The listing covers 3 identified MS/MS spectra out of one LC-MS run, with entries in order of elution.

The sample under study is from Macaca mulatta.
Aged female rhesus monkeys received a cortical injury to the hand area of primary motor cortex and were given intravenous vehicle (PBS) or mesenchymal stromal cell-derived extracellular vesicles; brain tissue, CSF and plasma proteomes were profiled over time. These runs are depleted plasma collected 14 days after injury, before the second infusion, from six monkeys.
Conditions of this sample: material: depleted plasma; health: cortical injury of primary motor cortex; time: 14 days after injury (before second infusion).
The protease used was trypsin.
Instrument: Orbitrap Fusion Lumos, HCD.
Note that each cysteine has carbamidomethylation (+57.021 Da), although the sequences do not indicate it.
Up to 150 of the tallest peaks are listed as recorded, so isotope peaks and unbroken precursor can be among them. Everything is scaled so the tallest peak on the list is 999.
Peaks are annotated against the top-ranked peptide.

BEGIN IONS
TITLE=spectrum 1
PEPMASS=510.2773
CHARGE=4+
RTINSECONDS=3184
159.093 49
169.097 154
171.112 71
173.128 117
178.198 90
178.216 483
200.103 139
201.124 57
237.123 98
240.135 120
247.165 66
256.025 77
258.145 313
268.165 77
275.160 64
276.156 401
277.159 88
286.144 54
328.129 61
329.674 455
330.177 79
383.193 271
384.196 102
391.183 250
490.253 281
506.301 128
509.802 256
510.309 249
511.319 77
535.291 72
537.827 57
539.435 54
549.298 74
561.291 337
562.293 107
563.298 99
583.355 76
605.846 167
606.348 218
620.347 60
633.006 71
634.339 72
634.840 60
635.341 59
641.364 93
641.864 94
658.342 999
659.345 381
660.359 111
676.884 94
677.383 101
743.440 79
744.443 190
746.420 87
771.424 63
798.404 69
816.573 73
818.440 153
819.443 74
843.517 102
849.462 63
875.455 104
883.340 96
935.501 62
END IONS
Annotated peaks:
| m/z | ion |
|---|---|
| 276.16 | y2 |
| 391.18 | y3 |
| 490.25 | y4 |
| 561.29 | y5 |
| 658.34 | y6 |
| 329.67 | y6^2 |
| 771.42 | y7 |
| 583.36 | b6 |
| 746.42 | b7 |
| 875.46 | b8 |
| 634.34 | b11^2 |
| 258.15 | y2-H2O |
| 169.10 | internal-PA |
| 171.11 | internal-AV |
| 200.10 | internal-AQ |
| 268.17 | internal-PAV |
| 383.19 | internal-PAVD |
| 506.30 | internal-KTYL |
| 277.16 | y2 13C |
| 330.18 | y6^2 13C |
| 384.20 | internal-PAVD 13C |
| 562.29 | y5 13C |
| 634.84 | b11^2 13C |
| 635.34 | b11^2 13C2 |
| 659.35 | y6 13C |
Candidate sequences: {"AAAQKLYEKTYLPAVDEK": "near certain"}

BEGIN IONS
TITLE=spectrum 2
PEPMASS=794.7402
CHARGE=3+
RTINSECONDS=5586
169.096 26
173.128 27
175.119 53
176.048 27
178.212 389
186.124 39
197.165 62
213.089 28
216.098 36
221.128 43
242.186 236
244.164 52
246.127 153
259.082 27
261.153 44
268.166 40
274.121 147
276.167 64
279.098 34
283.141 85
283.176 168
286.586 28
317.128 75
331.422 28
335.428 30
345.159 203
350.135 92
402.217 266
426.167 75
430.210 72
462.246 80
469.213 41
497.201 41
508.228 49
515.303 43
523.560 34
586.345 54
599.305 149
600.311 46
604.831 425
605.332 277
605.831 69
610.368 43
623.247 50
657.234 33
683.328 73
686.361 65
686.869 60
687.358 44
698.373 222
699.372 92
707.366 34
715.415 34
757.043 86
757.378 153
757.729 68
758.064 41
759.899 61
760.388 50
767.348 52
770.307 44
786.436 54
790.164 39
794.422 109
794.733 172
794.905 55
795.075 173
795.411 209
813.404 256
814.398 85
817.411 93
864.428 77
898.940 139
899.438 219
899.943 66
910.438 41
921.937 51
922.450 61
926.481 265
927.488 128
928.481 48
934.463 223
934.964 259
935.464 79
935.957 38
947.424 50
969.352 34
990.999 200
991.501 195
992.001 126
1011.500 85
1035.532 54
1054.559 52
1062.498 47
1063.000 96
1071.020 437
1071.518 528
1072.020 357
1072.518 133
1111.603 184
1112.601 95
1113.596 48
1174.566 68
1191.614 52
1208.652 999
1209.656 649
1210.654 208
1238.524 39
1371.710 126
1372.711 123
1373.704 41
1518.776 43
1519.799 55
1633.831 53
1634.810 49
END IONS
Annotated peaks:
| m/z | ion |
|---|---|
| 175.12 | y1 |
| 276.17 | y2 |
| 462.25 | y3 |
| 599.31 | y4 |
| 698.37 | y5 |
| 813.40 | y6 |
| 926.48 | y7 |
| 1111.60 | y9 |
| 1208.65 | y10 |
| 604.83 | y10^2 |
| 1371.71 | y11 |
| 686.36 | y11^2 |
| 1518.78 | y12 |
| 759.90 | y12^2 |
| 1633.83 | y13 |
| 817.41 | y13^2 |
| 898.94 | y14^2 |
| 934.46 | y15^2 |
| 991.00 | y16^2 |
| 1071.02 | y17^2 |
| 757.04 | y18^3 |
| 242.19 | b2 |
| 402.22 | b3 |
| 515.30 | b4 |
| 586.35 | b5 |
| 864.43 | b7 |
| 1011.50 | b8 |
| 1174.57 | b9 |
| 1191.61 | y10-NH3 |
| 1062.50 | y17-NH3^2 |
| 186.12 | internal-GK |
| 246.13 | internal-CL-CO |
| 274.12 | internal-CL |
| 279.10 | internal-YD |
| 283.18 | internal-PGK |
| 345.16 | internal-CLA |
| 350.14 | internal-AYD |
| 426.17 | internal-YDF |
| 497.20 | internal-AYDF |
| 600.31 | y4 13C |
| 605.33 | y10^2 13C |
| 605.83 | y10^2 13C2 |
| 686.87 | y11^2 13C |
| 699.37 | y5 13C |
| 757.38 | y18^3 13C |
| 899.44 | y14^2 13C |
| 899.94 | y14^2 13C2 |
| 927.49 | y7 13C |
| 934.96 | y15^2 13C |
| 935.46 | y15^2 13C2 |
| 991.50 | y16^2 13C |
| 992.00 | y16^2 13C2 |
| 1063.00 | y17-NH3^2 13C |
| 1071.52 | y17^2 13C |
| 1072.02 | y17^2 13C2 |
| 1072.52 | y17^2 13C3 |
| 1112.60 | y9 13C |
| 1113.60 | y9 13C2 |
| 1209.66 | y10 13C |
| 1210.65 | y10 13C2 |
| 1372.71 | y11 13C |
| 1373.70 | y11 13C2 |
Candidate sequences: {"LKCLAYDFYPGKIDVHWTR": "near certain"}

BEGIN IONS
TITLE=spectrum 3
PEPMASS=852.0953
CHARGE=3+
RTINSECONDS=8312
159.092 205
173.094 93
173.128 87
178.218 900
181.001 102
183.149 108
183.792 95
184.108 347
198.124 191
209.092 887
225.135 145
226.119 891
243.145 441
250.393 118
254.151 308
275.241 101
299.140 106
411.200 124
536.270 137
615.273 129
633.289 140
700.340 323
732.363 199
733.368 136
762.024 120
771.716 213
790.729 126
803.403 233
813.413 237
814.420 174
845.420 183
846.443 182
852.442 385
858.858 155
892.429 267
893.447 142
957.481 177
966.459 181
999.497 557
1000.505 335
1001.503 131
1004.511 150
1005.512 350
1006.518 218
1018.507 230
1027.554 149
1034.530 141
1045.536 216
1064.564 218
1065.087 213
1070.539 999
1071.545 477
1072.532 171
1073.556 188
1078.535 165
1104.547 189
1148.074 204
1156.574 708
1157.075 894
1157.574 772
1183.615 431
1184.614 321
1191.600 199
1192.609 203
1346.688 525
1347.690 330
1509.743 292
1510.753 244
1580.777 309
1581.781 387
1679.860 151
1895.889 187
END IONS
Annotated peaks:
| m/z | ion |
|---|---|
| 700.34 | y6 |
| 813.41 | y7 |
| 999.50 | y8 |
| 1070.54 | y9 |
| 1183.62 | y10 |
| 1346.69 | y11 |
| 1509.74 | y12 |
| 1580.78 | y13 |
| 1679.86 | y14 |
| 1156.57 | y20^2 |
| 243.15 | b2 |
| 1045.54 | b10 |
| 1148.07 | y20-NH3^2 |
| 225.14 | b2-H2O |
| 226.12 | b2-NH3 |
| 957.48 | b9-NH3 |
| 173.09 | internal-TA |
| 254.15 | internal-PGV |
| 633.29 | internal-PGVYTD |
| 159.09 | imm. W |
| 814.42 | y7 13C |
| 1000.51 | y8 13C |
| 1001.50 | y8 13C2 |
| 1071.55 | y9 13C |
| 1157.08 | y20^2 13C |
| 1157.57 | y20^2 13C2 |
| 1184.61 | y10 13C |
| 1347.69 | y11 13C |
| 1510.75 | y12 13C |
| 1581.78 | y13 13C |
Candidate sequences: {"NKPGVYTDVAYYLAWIREHTAS": "very likely"}